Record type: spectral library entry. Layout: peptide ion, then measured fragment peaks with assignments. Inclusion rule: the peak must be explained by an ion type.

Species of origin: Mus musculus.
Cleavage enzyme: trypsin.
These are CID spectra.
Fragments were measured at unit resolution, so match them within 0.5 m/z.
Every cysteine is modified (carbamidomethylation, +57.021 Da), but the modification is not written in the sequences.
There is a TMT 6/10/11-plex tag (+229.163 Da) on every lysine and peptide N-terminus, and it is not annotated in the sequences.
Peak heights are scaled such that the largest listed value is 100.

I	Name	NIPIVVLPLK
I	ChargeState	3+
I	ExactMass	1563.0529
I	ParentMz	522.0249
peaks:
peak 489.75 100 "b7++"
peak 586.21 59 "y3"
peak 433.27 31 "b6++"
peak 293.67 19 "y3++"
peak 587.35 7 "y3 isotope"
peak 865.48 7 "b6"
peak 978.41 7 "b7"
peak 350.28 4 "y4++"
peak 376.19 4 "y1"
peak 488.99 3 "y2"
peak 594.82 2 "b9++"
peak 979.42 2 "b7 isotope"
peak 538.38 2 "b8++"
peak 766.23 2 "b5"
$$$$
Reliability: 99%

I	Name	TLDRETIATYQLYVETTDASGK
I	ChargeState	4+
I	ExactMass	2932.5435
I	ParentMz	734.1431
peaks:
peak 433.31 100 "y2"
peak 949.21 54 "b14++"
peak 520.20 52 "y3"
peak 818.19 46 "b12++"
peak 899.34 33 "b13++"
peak 1013.79 28 "b15++"
peak 706.16 18 "y5"
peak 591.19 15 "y4"
peak 434.20 13 "y2 isotope"
peak 521.27 12 "y3 isotope"
peak 502.26 7 "y3-H2O"
peak 573.26 7 "y4-H2O"
$$$$
Reliability: 99%

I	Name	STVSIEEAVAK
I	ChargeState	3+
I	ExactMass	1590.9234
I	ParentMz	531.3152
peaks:
peak 573.41 100 "b9++"
peak 608.79 93 "b10++"
peak 447.38 58 "y2"
peak 376.31 42 "y1"
peak 488.38 26 "b7++"
peak 523.86 24 "b8++"
peak 546.43 14 "y3"
peak 377.34 5 "y1 isotope"
peak 514.91 4 "b8-H2O++"
peak 517.38 3 "b3"
peak 717.36 2 "b5"
peak 424.06 2 "b6++"
peak 1046.51 2 "b8"
$$$$
Reliability: 99%